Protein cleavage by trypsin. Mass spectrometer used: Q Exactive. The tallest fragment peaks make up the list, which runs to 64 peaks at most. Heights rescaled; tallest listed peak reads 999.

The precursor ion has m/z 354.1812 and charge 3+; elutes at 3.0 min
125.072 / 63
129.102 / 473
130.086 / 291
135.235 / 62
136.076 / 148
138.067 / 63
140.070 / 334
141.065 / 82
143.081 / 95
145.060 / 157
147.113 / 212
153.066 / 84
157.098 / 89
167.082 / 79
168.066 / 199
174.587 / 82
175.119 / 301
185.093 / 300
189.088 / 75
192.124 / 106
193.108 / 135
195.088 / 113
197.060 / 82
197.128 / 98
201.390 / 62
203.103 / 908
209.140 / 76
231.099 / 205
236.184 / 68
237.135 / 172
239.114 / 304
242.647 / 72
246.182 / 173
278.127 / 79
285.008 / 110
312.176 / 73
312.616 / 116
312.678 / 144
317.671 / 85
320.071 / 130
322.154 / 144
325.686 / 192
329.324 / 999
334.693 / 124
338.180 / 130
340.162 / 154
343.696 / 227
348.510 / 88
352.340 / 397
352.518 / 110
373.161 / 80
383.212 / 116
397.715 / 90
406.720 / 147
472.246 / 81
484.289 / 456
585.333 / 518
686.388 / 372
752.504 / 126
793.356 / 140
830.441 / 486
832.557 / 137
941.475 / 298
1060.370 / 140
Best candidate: TEGSTTTHVK
Conf.: 99%
Other candidates: none
Monoisotopic mass: 1059.5197 Da
Error: +2.0 ppm
Explained intensity: 45%
Observed mass: 1059.522 Da
Peak assignments:
129.102	y1-H2O
130.086	y1-NH3
147.113	y1
192.124	y3++
203.103	a2
231.099	b2
242.647	y4++
246.182	y2
322.154	TTH-H2O internal
334.693	y6-H2O++
340.162	TTH internal
343.696	y6++
348.510	parent-NH3+++
406.720	y8-H2O++
484.289	y4
585.333	y5
686.388	y6
830.441	y8
941.475	y9-H2O